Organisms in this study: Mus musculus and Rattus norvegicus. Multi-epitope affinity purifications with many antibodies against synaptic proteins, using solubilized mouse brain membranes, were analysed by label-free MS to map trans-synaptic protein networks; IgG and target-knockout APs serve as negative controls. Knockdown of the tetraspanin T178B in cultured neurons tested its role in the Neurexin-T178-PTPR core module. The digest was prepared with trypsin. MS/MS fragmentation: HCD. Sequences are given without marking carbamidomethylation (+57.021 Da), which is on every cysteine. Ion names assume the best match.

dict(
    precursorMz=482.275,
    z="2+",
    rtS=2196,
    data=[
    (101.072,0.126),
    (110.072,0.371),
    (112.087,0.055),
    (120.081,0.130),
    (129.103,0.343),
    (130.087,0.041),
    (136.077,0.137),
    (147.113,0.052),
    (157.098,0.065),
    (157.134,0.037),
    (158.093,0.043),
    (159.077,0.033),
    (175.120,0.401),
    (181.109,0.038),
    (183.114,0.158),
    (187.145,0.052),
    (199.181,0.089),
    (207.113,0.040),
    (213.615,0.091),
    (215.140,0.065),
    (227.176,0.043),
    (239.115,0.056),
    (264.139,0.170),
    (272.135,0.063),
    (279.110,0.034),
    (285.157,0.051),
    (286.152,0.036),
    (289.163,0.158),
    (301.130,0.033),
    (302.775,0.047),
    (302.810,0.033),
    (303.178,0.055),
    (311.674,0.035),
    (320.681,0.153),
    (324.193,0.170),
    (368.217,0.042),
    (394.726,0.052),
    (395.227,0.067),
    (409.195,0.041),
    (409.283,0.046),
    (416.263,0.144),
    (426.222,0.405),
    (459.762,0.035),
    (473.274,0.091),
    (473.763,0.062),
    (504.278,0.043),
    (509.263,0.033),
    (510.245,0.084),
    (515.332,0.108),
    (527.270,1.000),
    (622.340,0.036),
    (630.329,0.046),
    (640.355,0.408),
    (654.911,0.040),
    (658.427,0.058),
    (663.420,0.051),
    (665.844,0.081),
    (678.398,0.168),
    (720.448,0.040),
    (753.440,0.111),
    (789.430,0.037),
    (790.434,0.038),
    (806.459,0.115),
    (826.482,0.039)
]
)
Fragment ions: y(1) +R (175.120); y(2) +N (289.163); y(3) +H (426.222); y(4) +T (527.270); y(4)^2 (264.139); y(5) +L (640.355); y(5)^2 (320.681); y(6) +L (753.440); b(3) +[-17.0265]-QVL (324.193); b(7) (789.430); y(1)-17 (158.093); y(2)-17 (272.135); y(3)-17 (409.195); y(4)-18 (509.263); y(4)-17 (510.245); y(5)-18 (622.340); y(5)-18^2 (311.674); y(6)-18^2 (368.217); a(2) (183.114); precursor-17^2 (473.763); int(LT-28) (187.145); int(LL-28) (199.181); int(LT) (215.140); int(LL) (227.176); int(TH) (239.115); immonium Q (101.072); immonium H (110.072); immonium R-17 (112.087); b(7) 13C (790.434)
Top candidate: [-17.0265]-QVLLTHNR (99%)
Modifications: cyclisation to pyroglutamate on the N-terminus
Chemical formula: C42H70N14O12
Calculated monoisotopic mass: 962.5298 Da
Explained intensity: 64%
Bond coverage: 6 of 7
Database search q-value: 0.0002
Precursor neutral mass: 962.535 Da
Residues the ladder does not order: Q1-V2